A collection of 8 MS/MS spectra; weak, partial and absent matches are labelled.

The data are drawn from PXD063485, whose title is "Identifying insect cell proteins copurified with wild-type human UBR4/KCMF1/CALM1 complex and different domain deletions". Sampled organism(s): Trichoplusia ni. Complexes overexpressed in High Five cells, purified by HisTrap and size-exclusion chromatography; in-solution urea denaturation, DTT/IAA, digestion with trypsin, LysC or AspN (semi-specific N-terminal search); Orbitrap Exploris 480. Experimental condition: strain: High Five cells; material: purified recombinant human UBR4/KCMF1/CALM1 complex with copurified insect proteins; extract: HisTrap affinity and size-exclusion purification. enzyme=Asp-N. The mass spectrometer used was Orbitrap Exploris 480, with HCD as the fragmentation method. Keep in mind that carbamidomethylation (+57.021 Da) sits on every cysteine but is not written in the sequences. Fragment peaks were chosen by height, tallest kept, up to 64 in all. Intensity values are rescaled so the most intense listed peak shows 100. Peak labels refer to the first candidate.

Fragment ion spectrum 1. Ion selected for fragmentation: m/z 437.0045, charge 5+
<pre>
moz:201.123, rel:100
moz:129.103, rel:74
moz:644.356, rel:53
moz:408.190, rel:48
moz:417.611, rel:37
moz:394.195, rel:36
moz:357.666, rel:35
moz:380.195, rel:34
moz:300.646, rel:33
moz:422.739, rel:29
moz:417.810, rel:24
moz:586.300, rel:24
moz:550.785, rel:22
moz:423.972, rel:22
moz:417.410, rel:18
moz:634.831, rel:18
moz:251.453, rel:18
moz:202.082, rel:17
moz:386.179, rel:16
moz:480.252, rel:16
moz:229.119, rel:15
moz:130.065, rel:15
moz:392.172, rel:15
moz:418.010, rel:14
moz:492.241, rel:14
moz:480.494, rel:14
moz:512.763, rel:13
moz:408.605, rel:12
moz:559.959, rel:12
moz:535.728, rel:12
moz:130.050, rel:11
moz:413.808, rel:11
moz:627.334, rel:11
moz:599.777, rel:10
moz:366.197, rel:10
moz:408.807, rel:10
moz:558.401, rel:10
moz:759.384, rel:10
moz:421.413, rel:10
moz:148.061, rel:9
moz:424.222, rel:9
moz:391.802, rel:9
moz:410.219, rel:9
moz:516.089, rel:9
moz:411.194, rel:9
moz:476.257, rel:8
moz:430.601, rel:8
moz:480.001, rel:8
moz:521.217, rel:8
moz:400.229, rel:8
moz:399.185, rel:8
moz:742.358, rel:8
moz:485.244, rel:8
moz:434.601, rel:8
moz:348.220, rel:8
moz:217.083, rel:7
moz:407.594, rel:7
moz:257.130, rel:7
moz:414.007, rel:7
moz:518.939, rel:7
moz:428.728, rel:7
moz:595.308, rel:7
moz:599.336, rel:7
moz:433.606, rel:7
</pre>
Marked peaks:
130.050 → y1-H2O
148.061 → y1
300.646 → b5++
357.666 → b6++
399.185 → b7-H2O++
408.190 → b7++
410.219 → b3-H2O
417.410 → precursor-H3PO4^5
417.611 → precursor-H3PO4^5 13C
417.810 → precursor-H3PO4^5 13C2
418.010 → precursor-H3PO4^5 13C3
433.606 → precursor-NH3^5
492.241 → b9++
535.728 → y8++
550.785 → y9-H3PO4++
586.300 → y10-H3PO4++
599.777 → y9++
634.831 → y11-H3PO4++
Interpretation: DRRGDNTPAKAERRS(ph)WGE [moderate, 80%]

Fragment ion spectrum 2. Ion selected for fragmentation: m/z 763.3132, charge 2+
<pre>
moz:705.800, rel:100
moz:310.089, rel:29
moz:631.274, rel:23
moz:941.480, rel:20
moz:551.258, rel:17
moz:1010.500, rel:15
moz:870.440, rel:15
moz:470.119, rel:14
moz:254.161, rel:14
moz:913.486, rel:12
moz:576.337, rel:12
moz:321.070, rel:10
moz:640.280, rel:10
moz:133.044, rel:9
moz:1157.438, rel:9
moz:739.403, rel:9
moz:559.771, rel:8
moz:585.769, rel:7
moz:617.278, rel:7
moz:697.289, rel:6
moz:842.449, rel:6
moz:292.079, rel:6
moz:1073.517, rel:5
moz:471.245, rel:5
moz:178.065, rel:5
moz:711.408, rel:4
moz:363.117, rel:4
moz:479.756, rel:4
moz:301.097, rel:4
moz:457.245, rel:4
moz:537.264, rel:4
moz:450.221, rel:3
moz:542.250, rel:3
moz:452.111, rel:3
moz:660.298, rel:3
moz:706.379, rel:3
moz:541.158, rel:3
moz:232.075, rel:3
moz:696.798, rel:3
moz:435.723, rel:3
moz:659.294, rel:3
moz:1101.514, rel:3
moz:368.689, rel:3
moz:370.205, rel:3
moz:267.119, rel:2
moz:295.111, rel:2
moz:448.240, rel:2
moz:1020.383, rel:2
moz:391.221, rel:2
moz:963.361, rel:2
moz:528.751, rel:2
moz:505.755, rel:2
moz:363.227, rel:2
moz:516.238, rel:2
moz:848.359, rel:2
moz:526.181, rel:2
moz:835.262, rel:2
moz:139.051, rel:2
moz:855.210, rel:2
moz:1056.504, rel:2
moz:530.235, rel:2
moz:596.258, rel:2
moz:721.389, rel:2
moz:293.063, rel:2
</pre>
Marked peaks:
133.044 → C(cam) immonium
292.079 → y2-H2O
310.089 → y2
363.117 → internal MAC
391.221 → internal PRH
448.240 → internal PRHG
452.111 → y3-H2O
470.119 → y3
526.181 → internal YMAC
528.751 → b9++
541.158 → y4
576.337 → internal PRHGK
697.289 → y11-NH3++
705.800 → y11++
739.403 → internal PRHGKY
835.262 → y6
963.361 → y7
1020.383 → y8
1056.504 → b9
1157.438 → y9
Interpretation: DPRHGKYMACCM [very high, 99%]
Modifications: only the fixed ones
Precursor error: +1.6 ppm
Intensity explained: 47%

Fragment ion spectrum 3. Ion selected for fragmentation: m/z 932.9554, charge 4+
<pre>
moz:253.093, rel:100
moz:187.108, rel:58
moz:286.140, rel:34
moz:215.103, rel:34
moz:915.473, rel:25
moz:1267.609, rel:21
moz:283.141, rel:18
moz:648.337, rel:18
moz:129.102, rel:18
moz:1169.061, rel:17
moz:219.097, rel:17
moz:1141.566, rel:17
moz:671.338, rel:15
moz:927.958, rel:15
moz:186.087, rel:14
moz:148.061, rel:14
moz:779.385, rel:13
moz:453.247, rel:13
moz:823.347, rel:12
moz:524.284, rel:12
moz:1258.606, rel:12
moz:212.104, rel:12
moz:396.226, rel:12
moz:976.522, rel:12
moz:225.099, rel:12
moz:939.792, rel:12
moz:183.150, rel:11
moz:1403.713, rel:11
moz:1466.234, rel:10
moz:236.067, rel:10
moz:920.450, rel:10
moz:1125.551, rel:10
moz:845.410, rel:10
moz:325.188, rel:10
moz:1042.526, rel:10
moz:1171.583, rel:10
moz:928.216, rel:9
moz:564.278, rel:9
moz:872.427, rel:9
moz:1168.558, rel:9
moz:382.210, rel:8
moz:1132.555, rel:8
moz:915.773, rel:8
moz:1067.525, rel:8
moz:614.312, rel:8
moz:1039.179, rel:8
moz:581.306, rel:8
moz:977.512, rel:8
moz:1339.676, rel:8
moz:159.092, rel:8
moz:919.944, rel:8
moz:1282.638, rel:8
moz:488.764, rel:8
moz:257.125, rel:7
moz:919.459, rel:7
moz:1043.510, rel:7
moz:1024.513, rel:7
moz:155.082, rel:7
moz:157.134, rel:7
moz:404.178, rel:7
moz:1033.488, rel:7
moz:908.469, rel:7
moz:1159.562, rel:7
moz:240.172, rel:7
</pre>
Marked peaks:
148.061 → y1
219.097 → y2
225.099 → a2
253.093 → b2
257.125 → internal NAA
283.141 → internal PNA
286.140 → internal SPT
325.188 → internal PIN
382.210 → internal GPIN
396.226 → internal PNAL
404.178 → y4
524.284 → internal PNALQ
581.306 → internal PNALQG
614.312 → y6
671.338 → y7
779.385 → b13-NH3++
823.347 → b6
939.792 → b25+++
1024.513 → b17++
1033.488 → b8
1039.179 → b28+++
1125.551 → b19++
1132.555 → b9
1159.562 → y32+++
1169.061 → b20++
1339.676 → y26-H2O++
Interpretation: DHPYFYPIVKEQGRMVSSN(deam)SPTPNALQGPINAAE [low, 50%]; alternatively DHPYFYPIVKEQGRMVSSNSPTPN(deam)ALQGPINAAE [very low, 20%]; alternatively DHPYFYPIVKEQGRMVSSNSPTPNALQGPINAAE at M+1 [very low, 5%]

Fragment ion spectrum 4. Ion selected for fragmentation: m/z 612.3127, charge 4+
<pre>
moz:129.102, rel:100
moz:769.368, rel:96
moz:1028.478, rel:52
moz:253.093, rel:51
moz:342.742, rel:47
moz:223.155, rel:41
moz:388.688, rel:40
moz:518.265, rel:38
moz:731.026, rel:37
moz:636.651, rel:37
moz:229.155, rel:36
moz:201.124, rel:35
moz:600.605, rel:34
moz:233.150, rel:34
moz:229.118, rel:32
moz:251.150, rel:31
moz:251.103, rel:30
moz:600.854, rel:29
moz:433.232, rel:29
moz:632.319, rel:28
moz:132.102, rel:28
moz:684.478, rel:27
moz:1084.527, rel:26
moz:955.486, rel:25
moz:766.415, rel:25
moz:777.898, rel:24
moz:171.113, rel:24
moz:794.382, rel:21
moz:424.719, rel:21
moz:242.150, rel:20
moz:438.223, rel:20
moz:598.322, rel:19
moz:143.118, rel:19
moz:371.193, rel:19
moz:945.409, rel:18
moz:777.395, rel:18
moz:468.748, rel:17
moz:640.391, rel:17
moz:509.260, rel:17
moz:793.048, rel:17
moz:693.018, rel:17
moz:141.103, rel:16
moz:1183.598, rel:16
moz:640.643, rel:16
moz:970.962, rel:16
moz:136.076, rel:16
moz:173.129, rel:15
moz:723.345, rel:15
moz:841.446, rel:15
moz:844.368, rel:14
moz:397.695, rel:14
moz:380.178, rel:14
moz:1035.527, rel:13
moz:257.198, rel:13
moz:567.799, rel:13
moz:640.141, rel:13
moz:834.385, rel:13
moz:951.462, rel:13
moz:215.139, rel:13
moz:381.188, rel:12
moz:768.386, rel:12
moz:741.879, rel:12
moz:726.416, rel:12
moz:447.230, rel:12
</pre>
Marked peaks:
132.102 → y1
215.139 → y2-H2O
233.150 → y2
242.150 → internal VAA
253.093 → b2
371.193 → internal AAVE
381.188 → b3
388.688 → b7-H2O++
397.695 → b7++
438.223 → y11+++
447.230 → b8++
509.260 → b10-H2O++
518.265 → b10++
567.799 → b11++
598.322 → y5
632.319 → b12++
726.416 → y6
741.879 → y13++
768.386 → y14-H2O++
777.395 → y14++
777.898 → y14++ 13C
794.382 → b7
841.446 → y7
955.486 → y8
1035.527 → b10
1084.527 → y9
1183.598 → y10
Interpretation: DHKPTNTVAAVEVENN(deam)KHVETL [high, 90%]; alternatively DHKPTNTVAAVEVEN(deam)NKHVETL [very low, 10%]
Modifications: deamidation on N16
Precursor error: +3.3 ppm
Intensity explained: 35%

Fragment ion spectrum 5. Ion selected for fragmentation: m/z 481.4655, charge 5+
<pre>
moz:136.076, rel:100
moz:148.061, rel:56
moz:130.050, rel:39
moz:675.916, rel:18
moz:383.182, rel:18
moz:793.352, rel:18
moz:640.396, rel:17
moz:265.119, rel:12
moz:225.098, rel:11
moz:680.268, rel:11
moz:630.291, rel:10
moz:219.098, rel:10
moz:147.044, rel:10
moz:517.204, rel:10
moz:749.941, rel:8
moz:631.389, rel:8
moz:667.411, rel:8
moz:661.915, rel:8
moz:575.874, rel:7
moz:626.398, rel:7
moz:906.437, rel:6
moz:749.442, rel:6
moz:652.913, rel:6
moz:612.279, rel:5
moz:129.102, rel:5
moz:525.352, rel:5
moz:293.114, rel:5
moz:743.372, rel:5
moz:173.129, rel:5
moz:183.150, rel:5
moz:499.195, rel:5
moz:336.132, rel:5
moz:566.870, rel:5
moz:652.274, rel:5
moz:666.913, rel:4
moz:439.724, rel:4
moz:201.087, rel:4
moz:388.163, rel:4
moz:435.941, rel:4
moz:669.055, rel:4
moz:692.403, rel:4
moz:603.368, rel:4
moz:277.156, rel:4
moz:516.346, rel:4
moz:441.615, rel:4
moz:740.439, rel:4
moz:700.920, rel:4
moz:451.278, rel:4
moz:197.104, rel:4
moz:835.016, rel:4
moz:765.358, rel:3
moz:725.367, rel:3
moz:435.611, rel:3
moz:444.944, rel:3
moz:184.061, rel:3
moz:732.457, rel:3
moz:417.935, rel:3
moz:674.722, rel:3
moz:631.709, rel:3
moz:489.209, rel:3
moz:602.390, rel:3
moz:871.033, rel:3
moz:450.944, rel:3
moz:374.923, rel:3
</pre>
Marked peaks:
130.050 → y1-H2O
136.076 → Y immonium
148.061 → y1
197.104 → internal SH-CO
201.087 → y2-H2O
219.098 → y2
225.098 → internal SH
265.119 → a2
277.156 → internal YL
293.114 → b2
388.163 → internal SHY
489.209 → a4
499.195 → b4-H2O
517.204 → b4
652.274 → a5
680.268 → b5
692.403 → y13-NH3++
700.920 → y13++
740.439 → y14-H2O++
749.442 → y14++
749.941 → y14++ 13C
765.358 → a6
793.352 → b6
906.437 → b7
Interpretation: YESHYLLPLGRKKGAKLTEAE [high, 90%]
Modifications: none
Precursor error: -1.9 ppm
Intensity explained: 59%

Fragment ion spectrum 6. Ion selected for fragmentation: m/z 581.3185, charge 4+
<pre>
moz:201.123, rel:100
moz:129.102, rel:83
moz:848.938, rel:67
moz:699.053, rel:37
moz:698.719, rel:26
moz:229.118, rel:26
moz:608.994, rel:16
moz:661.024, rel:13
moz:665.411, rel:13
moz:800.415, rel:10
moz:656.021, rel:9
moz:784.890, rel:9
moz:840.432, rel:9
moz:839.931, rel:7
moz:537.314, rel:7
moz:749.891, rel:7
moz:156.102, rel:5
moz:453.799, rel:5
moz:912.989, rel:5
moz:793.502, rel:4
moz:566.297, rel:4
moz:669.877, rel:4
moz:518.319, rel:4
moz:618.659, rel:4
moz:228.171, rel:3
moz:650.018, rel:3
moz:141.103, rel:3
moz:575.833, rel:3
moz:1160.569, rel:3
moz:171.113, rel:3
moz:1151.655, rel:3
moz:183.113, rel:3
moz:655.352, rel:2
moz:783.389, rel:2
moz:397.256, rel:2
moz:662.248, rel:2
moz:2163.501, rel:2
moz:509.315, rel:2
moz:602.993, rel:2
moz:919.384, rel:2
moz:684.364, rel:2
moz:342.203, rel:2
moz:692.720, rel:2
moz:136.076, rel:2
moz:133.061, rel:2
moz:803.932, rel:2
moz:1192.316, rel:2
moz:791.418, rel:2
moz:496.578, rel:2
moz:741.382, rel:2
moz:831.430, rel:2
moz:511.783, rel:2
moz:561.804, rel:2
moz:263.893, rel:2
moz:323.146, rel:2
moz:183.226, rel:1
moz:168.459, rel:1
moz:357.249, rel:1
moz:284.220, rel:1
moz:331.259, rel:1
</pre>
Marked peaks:
129.102 → y1-H2O
136.076 → Y immonium
171.113 → internal LG
201.123 → a2
228.171 → internal VK
229.118 → b2
342.203 → b3
397.256 → y6++
453.799 → y7++
509.315 → y8-H2O++
518.319 → y8++
537.314 → y4
566.297 → y14+++
575.833 → y9++
608.994 → y15+++
661.024 → y17+++
662.248 → internal PTCTSD
665.411 → y5
669.877 → y11++
698.719 → y18+++
699.053 → y18+++ 13C
741.382 → y12-NH3++
749.891 → y12++
793.502 → y6
800.415 → y13++
839.931 → y14-H2O++
840.432 → y14-NH3++
848.938 → y14++
912.989 → y15++
Interpretation: DILGVKPTCTSDELKKAYRK [very high, 99%]
Modifications: only the fixed ones
Precursor error: +1.5 ppm
Intensity explained: 85%
Source protein: DnaJ homolog subfamily A member 1 (LOC113500490, A0A7E5W8U8)
Location: 9-28

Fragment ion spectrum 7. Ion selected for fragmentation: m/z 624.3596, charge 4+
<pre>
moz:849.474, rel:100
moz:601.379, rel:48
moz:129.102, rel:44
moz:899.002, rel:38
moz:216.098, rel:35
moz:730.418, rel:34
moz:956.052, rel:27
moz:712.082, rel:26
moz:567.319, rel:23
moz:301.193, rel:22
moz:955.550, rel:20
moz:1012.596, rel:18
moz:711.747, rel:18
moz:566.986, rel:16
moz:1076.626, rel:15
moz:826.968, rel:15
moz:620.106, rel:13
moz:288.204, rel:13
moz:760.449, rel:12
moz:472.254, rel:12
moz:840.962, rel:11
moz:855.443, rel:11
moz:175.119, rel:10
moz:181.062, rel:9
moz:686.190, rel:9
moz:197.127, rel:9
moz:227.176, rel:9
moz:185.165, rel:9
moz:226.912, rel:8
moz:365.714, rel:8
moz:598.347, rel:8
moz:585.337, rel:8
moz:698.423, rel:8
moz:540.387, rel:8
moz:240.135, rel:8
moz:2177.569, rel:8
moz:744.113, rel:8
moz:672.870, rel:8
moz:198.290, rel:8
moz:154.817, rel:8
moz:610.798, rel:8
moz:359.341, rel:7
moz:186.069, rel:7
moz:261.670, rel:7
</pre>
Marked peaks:
175.119 → y1
197.127 → internal VP
216.098 → b2
227.176 → internal IL
288.204 → y2
301.193 → y5++
365.714 → y6++
472.254 → b4
585.337 → b5
601.379 → y5
620.106 → precursor-NH3++++
698.423 → b6
730.418 → y6
760.449 → y19+++
840.962 → y14-NH3++
849.474 → y14++
899.002 → y15++
955.550 → y16++
956.052 → y16++ 13C
Interpretation: SQKQILVPIRLDMEIEGQKLR [high, 90%]
Modifications: none
Precursor error: -0.3 ppm
Intensity explained: 58%
Source protein: SWI/SNF-related matrix-associated actin-dependent regulator of chromatin subfamily B member 1-A isoform X1 (LOC113503098, A0A7E5WKR5)
Location: 168-188

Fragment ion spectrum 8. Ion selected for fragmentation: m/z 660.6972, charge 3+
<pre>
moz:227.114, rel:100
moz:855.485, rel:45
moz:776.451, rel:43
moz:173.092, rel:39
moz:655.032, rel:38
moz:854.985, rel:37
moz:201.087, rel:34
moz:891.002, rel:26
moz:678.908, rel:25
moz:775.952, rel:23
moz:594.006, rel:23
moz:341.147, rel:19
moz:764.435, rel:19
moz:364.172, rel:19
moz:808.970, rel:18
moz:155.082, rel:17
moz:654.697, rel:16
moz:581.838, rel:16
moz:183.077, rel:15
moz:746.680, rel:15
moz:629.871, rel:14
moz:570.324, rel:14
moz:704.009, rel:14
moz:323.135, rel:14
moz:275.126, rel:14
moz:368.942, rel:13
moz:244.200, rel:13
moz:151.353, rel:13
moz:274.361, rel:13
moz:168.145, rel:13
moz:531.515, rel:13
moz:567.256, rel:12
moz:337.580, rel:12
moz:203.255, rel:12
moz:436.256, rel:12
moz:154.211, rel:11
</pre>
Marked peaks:
173.092 → a2
183.077 → b2-H2O
201.087 → b2
227.114 → y2
275.126 → internal HH
341.147 → b4-H2O
364.172 → y3
570.324 → y16+++
594.006 → y17+++
654.697 → precursor-H2O+++
655.032 → precursor-NH3+++
678.908 → y12++
764.435 → b15-H2O++
775.952 → y14++
776.451 → y14++ 13C
808.970 → b16++
854.985 → y16++
855.485 → y16++ 13C
Interpretation: EAASAGHVDIVRLLIAHHA [high, 90%]
Modifications: none
Precursor error: -0.2 ppm
Intensity explained: 68%
Source protein: Ankyrin repeat domain-containing protein 17 isoform X1 (LOC113496677, A0A7E5VUF2)
Location: 269-287